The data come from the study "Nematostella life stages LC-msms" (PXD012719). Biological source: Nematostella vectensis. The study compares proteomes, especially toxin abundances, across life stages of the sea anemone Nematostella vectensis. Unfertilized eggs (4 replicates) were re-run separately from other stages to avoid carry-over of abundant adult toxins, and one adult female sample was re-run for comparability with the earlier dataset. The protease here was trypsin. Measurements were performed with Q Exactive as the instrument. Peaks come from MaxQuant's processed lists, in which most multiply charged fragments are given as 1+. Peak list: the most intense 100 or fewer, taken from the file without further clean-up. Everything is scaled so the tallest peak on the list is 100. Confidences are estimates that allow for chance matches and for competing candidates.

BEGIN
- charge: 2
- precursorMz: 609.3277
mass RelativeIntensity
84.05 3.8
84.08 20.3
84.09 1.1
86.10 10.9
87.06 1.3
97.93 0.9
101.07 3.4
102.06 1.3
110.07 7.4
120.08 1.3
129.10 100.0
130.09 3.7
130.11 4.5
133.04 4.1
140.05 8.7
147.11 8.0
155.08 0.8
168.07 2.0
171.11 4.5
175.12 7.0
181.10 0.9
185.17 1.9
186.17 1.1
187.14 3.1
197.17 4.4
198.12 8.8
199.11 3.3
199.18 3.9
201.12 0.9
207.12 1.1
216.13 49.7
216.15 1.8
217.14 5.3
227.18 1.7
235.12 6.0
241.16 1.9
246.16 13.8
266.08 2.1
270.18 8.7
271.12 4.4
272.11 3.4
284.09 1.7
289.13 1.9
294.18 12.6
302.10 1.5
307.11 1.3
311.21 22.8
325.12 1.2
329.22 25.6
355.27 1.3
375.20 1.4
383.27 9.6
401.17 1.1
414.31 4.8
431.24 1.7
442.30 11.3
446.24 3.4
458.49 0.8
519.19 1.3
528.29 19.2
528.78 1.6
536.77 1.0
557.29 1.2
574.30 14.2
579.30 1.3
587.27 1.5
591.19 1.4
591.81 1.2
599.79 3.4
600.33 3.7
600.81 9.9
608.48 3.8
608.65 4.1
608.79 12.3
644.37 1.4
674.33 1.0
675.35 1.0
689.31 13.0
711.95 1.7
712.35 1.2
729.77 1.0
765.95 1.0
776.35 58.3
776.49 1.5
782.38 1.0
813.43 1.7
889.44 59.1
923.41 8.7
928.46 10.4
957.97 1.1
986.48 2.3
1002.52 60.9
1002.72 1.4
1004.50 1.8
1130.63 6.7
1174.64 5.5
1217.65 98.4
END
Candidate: SKLLSDQAEAR, confident
Theoretical neutral mass: 1216.6412 Da
Precursor error: -0.3 ppm
Share of listed intensity explained: 62%
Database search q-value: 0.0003
Source protein: Ribosomal protein L19 (NEMVEDRAFT_v1g248539, A7T1P0)
Neutral mass: 1216.641 Da
Ion assignments:
  1217.65 prec
  1002.52 y9
  889.44 y8
  776.35 y7
  216.13 b2
  329.22 b3
  311.21 b3-H2O
  84.08 imm K-NH3
  574.30 y5
  246.16 y2
  689.31 y6
  442.30 b4
  86.10 imm L/I
  600.81 prec-NH3++
  198.12 b2-H2O
  175.12 y1
  1130.63 y10
  217.14 b2 isotope
  414.31 a4
  199.18 internal LL-CO
  84.05 imm E-H2O
  446.24 y4
  101.07 imm Q
  199.11 b2-NH3
  227.18 internal LL
  644.37 b6
  375.20 y3
  102.06 imm E
  355.27 internal KLL
  201.12 internal LS